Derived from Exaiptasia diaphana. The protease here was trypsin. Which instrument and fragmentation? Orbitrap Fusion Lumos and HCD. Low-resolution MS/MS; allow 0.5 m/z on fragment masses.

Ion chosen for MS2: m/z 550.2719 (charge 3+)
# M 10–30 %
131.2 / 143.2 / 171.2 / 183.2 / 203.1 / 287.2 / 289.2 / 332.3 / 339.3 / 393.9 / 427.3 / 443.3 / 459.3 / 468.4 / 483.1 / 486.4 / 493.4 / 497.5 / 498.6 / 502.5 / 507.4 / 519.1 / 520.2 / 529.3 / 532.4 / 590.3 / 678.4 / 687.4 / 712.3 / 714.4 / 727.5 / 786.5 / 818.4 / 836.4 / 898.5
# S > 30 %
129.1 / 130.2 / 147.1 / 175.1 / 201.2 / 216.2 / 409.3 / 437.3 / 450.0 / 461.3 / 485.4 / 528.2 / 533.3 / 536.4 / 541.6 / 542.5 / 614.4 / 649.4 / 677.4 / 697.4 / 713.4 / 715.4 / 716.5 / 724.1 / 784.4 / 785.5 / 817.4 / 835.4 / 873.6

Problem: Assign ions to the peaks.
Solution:
ion	m/z
y1+ +K	147.1
y4+ +GAG	332.3
y5+ +E	461.3
y6+ +E	590.3
y7+ +S	677.4
y7++	339.3
y9+ +GT	835.4
b5+	614.4
b6+ +T	715.4
y1-H2O+	129.1
y5-H2O+	443.3
b6-H2O+	697.4
b8-H2O++	427.3
a6+	687.4
y7+ isotope	678.4
b6+ isotope	716.5
y9+ isotope	836.4

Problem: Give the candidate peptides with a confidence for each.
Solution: {"KLQEDTVGTSEEGAGK": "confident, 99%"}

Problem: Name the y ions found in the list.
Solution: y1, y4, y5, y6, y7 and y9.